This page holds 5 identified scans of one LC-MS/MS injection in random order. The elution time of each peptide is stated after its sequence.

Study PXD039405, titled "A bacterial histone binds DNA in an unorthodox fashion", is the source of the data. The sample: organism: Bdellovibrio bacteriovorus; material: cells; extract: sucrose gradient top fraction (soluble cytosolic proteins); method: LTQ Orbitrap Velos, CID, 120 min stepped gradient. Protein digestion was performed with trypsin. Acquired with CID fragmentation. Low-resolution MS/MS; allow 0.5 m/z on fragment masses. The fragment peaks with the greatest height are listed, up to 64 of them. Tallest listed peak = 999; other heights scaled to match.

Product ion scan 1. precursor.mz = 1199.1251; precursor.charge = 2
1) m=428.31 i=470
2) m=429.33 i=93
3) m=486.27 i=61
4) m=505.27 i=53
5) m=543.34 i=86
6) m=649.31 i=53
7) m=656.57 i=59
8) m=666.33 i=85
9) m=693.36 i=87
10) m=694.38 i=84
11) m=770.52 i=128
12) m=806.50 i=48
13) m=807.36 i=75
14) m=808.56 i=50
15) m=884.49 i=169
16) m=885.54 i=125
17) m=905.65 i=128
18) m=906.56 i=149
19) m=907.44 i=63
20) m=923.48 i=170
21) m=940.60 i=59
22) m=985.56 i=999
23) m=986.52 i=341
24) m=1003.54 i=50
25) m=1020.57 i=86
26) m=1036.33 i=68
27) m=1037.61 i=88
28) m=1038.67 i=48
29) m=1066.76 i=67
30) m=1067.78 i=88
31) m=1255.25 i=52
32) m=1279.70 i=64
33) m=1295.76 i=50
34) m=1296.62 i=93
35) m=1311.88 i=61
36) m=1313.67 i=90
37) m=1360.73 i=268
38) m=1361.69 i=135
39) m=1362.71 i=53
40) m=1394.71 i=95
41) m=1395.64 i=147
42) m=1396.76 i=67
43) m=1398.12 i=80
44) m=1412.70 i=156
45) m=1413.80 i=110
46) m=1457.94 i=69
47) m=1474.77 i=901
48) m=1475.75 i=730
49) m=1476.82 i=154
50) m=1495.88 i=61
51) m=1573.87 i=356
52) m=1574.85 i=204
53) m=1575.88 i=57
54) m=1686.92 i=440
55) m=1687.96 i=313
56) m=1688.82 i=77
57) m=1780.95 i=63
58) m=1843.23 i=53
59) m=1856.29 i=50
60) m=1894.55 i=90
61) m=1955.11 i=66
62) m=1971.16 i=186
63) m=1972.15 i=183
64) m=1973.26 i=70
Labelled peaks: 428.31 (y4) | 543.34 (y5) | 656.57 (y6) | 770.52 (y7) | 884.49 (y8) | 985.56 (y9) | 1360.73 (y12) | 1474.77 (y13) | 1573.87 (y14) | 1686.92 (y15) | 1036.33 (y20++) | 923.48 (b9) | 1037.61 (b10) | 1313.67 (b12) | 1412.70 (b13) | 693.36 (b7-H2O) | 806.50 (b8-H2O) | 807.36 (b8-NH3) | 906.56 (b9-NH3) | 1020.57 (b10-NH3) | 1295.76 (b12-H2O) | 1296.62 (b12-NH3) | 1394.71 (b13-H2O) | 1395.64 (b13-NH3) | 1495.88 (b14-H2O) | 429.33 (y4 13C) | 907.44 (b9-NH3 13C) | 986.52 (y9 13C) | 1038.67 (b10 13C) | 1361.69 (y12 13C) | 1396.76 (b13-NH3 13C) | 1413.80 (b13 13C) | 1475.75 (y13 13C) | 1574.85 (y14 13C) | 1687.96 (y15 13C)
Leading candidate: YYGNGGVLVNYLVTNNLDPVGR
How sure: 90%
tR = 128.7 min

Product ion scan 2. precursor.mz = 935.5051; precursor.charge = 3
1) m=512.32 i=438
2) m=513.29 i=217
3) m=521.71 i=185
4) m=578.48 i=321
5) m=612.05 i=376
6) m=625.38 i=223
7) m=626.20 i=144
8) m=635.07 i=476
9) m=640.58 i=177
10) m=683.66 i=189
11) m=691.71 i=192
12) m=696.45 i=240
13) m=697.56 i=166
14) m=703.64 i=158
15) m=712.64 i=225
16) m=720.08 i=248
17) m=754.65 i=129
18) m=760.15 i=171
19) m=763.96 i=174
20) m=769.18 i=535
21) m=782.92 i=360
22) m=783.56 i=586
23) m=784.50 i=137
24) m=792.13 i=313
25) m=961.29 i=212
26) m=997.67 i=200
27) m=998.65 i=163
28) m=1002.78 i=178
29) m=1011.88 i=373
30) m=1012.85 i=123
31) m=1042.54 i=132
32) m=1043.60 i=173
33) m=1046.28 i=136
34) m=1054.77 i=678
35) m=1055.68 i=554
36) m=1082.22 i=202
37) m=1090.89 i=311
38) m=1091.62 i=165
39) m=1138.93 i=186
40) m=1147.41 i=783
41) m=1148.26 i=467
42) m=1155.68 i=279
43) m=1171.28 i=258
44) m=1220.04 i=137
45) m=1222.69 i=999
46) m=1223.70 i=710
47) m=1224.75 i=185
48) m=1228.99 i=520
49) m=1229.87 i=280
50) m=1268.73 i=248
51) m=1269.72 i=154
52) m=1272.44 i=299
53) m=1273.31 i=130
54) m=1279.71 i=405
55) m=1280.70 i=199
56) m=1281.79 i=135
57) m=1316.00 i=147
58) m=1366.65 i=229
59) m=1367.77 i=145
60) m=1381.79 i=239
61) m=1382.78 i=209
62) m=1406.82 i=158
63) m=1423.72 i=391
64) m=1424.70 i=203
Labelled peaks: 512.32 (y4) | 625.38 (y5) | 696.45 (y6) | 783.56 (y7) | 997.67 (y9) | 1222.69 (y12) | 612.05 (y12++) | 1279.71 (y13) | 640.58 (y13++) | 1366.65 (y14) | 1423.72 (y15) | 712.64 (y15++) | 769.18 (y16++) | 1042.54 (b9) | 521.71 (b9++) | 1155.68 (b10) | 578.48 (b10++) | 1268.73 (b11) | 635.07 (b11++) | 1381.79 (b12) | 691.71 (b12++) | 720.08 (b13++) | 792.13 (b15++) | 961.29 (b19++) | 1011.88 (b20++) | 1090.89 (b22++) | 1147.41 (b23++) | 1228.99 (b24++) | 1272.44 (b25++) | 1316.00 (b26++) | 754.65 (b14-H2O++) | 782.92 (b15-H2O++) | 1002.78 (b20-H2O++) | 1046.28 (b21-H2O++) | 1054.77 (y10 or b21++) | 784.50 (y7 13C) | 998.65 (y9 13C) | 1223.70 (y12 13C) | 1269.72 (b11 13C) | 1280.70 (y13 13C) | 1367.77 (y14 13C) | 1382.78 (b12 13C) | 1424.70 (y15 13C)
Leading candidate: TQDQKVENVIIIGSGPAGLTSAIYSSR
How sure: 99%
tR = 120.1 min

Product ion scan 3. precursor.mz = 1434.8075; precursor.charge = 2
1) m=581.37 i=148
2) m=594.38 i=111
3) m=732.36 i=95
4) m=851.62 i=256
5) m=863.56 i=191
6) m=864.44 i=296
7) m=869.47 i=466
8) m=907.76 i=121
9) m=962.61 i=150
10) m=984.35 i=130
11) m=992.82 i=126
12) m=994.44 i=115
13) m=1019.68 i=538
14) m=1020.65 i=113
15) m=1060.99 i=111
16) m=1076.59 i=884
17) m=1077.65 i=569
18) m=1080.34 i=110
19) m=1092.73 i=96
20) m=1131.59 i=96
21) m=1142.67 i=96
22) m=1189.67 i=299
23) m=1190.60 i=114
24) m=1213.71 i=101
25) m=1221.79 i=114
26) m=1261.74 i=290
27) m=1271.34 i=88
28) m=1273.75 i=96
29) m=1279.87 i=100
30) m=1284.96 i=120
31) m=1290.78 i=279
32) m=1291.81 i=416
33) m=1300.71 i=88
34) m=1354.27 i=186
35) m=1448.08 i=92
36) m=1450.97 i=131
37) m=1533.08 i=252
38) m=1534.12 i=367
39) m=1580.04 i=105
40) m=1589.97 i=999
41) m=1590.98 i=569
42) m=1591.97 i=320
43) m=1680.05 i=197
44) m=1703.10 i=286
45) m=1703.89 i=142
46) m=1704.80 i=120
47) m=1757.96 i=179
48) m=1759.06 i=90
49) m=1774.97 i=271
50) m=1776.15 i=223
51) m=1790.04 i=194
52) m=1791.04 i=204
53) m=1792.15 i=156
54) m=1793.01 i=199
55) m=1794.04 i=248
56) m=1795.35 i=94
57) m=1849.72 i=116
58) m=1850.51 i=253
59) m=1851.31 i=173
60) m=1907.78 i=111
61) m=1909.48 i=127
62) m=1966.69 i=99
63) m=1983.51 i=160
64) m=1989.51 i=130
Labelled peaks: 732.36 (y6) | 863.56 (y7) | 962.61 (y8) | 1019.68 (y9) | 1076.59 (y10) | 1189.67 (y11) | 1290.78 (y12) | 1533.08 (y14) | 1589.97 (y15) | 1703.10 (y16) | 1790.04 (y17) | 1271.34 (y24++) | 869.47 (b8) | 1279.87 (b12) | 1680.05 (b16) | 1793.01 (b17) | 1273.75 (y12-NH3) | 851.62 (b8-H2O) | 1261.74 (b12-H2O) | 1774.97 (b17-H2O) | 1020.65 (y9 13C) | 1077.65 (y10 13C) | 1190.60 (y11 13C) | 1590.98 (y15 13C) | 1776.15 (b17-H2O 13C) | 1791.04 (y17 13C) | 1794.04 (b17 13C)
Leading candidate: DVLLLDVTPLSLGIETLGGVMTTLIER
How sure: 99%
tR = 139.4 min

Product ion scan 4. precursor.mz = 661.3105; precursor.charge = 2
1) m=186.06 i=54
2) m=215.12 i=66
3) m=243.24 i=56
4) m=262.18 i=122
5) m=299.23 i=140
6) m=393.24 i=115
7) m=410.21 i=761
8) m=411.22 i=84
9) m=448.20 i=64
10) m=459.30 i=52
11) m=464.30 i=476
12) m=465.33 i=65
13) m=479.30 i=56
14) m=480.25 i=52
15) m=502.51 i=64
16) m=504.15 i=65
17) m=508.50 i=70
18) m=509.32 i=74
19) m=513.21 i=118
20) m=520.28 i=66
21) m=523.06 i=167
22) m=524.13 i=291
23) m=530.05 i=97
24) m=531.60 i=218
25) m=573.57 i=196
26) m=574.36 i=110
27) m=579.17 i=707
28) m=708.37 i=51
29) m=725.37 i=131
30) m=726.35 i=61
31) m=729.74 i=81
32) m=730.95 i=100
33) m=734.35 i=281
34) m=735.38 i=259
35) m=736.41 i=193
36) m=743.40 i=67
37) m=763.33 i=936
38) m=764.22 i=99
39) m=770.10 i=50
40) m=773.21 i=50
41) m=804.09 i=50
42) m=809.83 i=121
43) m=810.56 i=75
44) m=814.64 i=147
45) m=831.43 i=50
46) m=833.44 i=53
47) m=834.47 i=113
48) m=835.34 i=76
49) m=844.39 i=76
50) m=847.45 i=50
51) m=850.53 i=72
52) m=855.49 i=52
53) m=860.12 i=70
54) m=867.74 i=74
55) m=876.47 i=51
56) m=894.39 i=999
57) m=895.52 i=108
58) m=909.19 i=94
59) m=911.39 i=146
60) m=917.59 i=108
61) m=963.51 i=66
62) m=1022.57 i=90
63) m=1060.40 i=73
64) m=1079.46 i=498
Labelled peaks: 262.18 (y2) | 393.24 (y3) | 464.30 (y4) | 579.17 (y5) | 763.33 (y7) | 894.39 (y8) | 1022.57 (y9) | 1079.46 (y10) | 243.24 (b2) | 743.40 (b7) | 1060.40 (b10) | 876.47 (y8-H2O) | 410.21 (b4-H2O) | 725.37 (b7-H2O) | 911.39 (b9-H2O) | 215.12 (a2) | 465.33 (y4 13C) | 764.22 (y7 13C) | 895.52 (y8 13C)
Leading candidate: EIGQMLADAMDK
How sure: 99%
tR = 115.2 min

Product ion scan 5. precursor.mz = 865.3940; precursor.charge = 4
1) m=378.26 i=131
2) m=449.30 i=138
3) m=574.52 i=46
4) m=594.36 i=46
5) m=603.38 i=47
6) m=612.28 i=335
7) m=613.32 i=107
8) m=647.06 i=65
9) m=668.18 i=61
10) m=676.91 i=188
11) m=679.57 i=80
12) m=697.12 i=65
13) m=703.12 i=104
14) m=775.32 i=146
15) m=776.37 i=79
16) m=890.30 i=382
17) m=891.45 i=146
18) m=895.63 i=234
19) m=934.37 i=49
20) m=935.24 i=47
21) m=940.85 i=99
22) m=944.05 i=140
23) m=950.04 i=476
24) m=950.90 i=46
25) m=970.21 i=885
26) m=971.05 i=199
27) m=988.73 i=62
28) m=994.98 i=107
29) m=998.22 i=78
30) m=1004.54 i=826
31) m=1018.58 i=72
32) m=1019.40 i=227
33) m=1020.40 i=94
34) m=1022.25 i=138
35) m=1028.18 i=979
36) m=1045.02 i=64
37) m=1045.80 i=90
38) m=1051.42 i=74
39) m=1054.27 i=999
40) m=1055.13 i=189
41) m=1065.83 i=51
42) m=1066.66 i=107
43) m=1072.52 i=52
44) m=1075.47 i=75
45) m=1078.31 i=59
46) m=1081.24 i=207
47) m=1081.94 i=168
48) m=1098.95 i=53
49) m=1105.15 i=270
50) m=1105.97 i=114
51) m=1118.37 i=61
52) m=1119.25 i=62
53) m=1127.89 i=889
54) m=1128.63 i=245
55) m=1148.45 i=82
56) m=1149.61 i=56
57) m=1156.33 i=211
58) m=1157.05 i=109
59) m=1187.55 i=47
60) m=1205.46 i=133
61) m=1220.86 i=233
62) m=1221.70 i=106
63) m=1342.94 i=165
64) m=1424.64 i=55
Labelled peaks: 378.26 (y3) | 449.30 (y4) | 612.28 (y5) | 775.32 (y6) | 890.30 (y7) | 1019.40 (y8) | 1148.45 (y9) | 1205.46 (y10) | 603.38 (y10++) | 676.91 (y11++) | 1065.83 (y19++) | 934.37 (b18++) | 970.21 (b19++) | 1018.58 (b20++) | 1054.27 (b21++) | 703.12 (b21+++) | 1127.89 (b22++) | 1156.33 (b23++) | 1220.86 (b24++) | 1342.94 (b26++) | 895.63 (b26+++) | 950.04 (b27+++) | 1004.54 (b28+++) | 1028.18 (b29+++) | 1081.24 (b30+++) | 1105.15 (b31+++) | 1187.55 (y10-H2O) | 1045.02 (b21-H2O++) | 613.32 (y5 13C) | 776.37 (y6 13C) | 891.45 (y7 13C) | 1020.40 (y8 13C) | 1149.61 (y9 13C)
Leading candidate: IISSDHVTTESGTGVVHM[+15.9949]APAFGEEDYYAC[+57.0215]AK
How sure: 99%
tR = 95.0 min